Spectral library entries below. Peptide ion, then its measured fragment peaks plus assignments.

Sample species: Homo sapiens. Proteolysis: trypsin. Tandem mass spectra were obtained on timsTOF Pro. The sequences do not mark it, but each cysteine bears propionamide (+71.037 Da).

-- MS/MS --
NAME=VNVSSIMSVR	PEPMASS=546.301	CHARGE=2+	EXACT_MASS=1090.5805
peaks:
214.119:38(b2) 256.136:10 268.167:32 284.127:11 310.178:10 313.189:25(b3) 332.166:10(internal SIM) 335.136:11
337.185:11 344.194:25(y3-NH3) 355.202:32 359.229:11 361.221:56(y3) 383.193:27(b4-NH3) 389.255:11 400.223:12(b4)
401.187:13 419.198:15(internal SSIM) 445.234:11 474.259:13 475.238:23(y4-NH3) 488.216:25 492.261:154(y4) 494.260:10
500.255:10 501.267:11 528.782:10 536.320:23 570.294:10 587.287:27 588.305:24 605.344:149(y5)
650.358:20 665.360:11 674.369:10(y6-H2O) 675.362:14 692.374:418(y6) 743.388:27 749.402:20 761.397:70(y7-H2O)
779.408:999(y7) 860.460:31(y8-H2O) 878.476:420(y8) 888.460:35 892.494:18 975.492:30(y9-NH3) 992.518:149(y9) 1003.489:35
Chance of being right: 99%

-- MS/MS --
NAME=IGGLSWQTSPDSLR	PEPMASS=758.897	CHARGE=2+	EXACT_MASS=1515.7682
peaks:
270.146:41 274.117:60(internal SW) 297.158:218 313.225:251 354.177:64 376.234:45 410.247:76(b5-H2O) 426.214:40
428.254:98(b5) 468.210:42 473.251:88 483.237:108 485.214:43 502.242:51 503.225:48(internal SWQT) 523.179:49
527.262:52 569.307:79(y5-H2O) 574.295:71 586.334:137(a6) 587.316:523(y5) 596.320:123(b6-H2O) 598.292:40 598.581:40
614.333:78(b6) 620.277:42 626.275:43 669.356:40 674.347:646(y6) 702.352:111(y13 2+) 724.379:84(b7-H2O) 741.378:65
742.394:89(b7) 743.352:50 744.375:40 747.403:48 750.387:178(parent-NH3 2+) 750.900:76 754.331:42 760.736:70
760.845:117 775.394:999(y7) 808.412:47 815.434:45 825.418:72(b8-H2O) 830.429:42 833.393:41 843.439:40(b8)
886.450:85 903.454:857(y8) 908.442:49 943.442:41 961.528:75 1003.964:48 1055.588:46 1061.524:43
1089.528:427(y9) 1103.548:57 1158.579:52 1159.565:78 1162.620:41 1176.562:415(y10) 1232.585:40 1346.667:44(y12)
Chance of being right: 99%

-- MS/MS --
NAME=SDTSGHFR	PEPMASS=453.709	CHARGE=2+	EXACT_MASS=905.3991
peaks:
217.863:81 234.096:99 286.101:81(b3-H2O) 289.210:80 302.153:340(y5 2+) 308.087:92 312.659:114 321.664:93
322.186:166(y2) 324.108:81 328.116:81 328.190:84 333.126:104 334.666:142 352.685:94 361.157:115
370.695:126 377.198:111 384.155:88 401.687:83 412.147:81 421.208:88 422.199:116 429.192:130
438.204:86 440.127:98 442.221:190(y3-NH3) 444.248:137 445.194:105(parent-NH3 2+) 459.244:242(y3) 465.218:137 465.245:106
494.294:86 499.235:120(y4-NH3) 515.253:85 516.268:697(y4) 518.274:184 539.214:111 548.250:144 551.237:92
563.790:120 572.343:100 576.313:113 581.241:89 582.225:154 585.289:290(y5-H2O) 592.294:205 603.300:778(y5)
614.815:103 624.817:130 658.336:110 663.281:96 663.384:91 673.338:122 676.335:97 680.298:84
686.338:123(y6-H2O) 687.364:106 704.346:999(y6) 714.400:97 722.270:81 741.315:97 791.460:95 820.375:123
Chance of being right: 99%